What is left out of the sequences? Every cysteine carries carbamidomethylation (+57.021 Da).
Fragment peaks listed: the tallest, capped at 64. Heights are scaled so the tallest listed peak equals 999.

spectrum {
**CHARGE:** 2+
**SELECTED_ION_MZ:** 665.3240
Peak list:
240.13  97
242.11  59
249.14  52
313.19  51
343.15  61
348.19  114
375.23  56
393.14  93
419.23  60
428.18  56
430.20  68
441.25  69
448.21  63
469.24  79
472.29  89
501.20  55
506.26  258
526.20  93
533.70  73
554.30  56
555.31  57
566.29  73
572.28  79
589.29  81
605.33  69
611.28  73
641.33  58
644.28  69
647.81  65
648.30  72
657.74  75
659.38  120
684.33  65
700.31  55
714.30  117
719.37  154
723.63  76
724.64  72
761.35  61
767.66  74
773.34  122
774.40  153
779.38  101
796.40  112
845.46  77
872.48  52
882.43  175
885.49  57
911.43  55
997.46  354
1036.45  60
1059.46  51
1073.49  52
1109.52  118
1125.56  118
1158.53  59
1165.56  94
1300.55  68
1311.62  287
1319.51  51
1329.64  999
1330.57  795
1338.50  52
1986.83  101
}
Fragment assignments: y3 = 348.19 | y4 = 419.23 | b4-H2O = 430.20 | b4 = 448.21 | y5 = 506.26 | y6 = 605.33 | b5 = 611.28 | y7 = 719.37 | y8 = 882.43 | b8 = 911.43 | y9 = 997.46 | y10 = 1125.56 | y11-NH3 = 1165.56 | prec = 1329.64
Peptide candidates:
1) FGKDYNVSANSK (0.99)
Molecular formula: C58H88N16O20
Monoisotopic mass: 1328.6361 Da
Error: -2.0 ppm
Matched intensity: 36%
Protein: L-lactate dehydrogenase C chain (Ldhc, P00342)
Position in protein: 79-90
Protein's organism: Mus musculus
Specificity: one end was not made by the enzyme

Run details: This one is from Mus musculus. Proteins were subjected to digestion with trypsin. Which instrument? timsTOF Pro. Where isotope peaks gave a fragment's charge, it was converted to its singly charged m/z.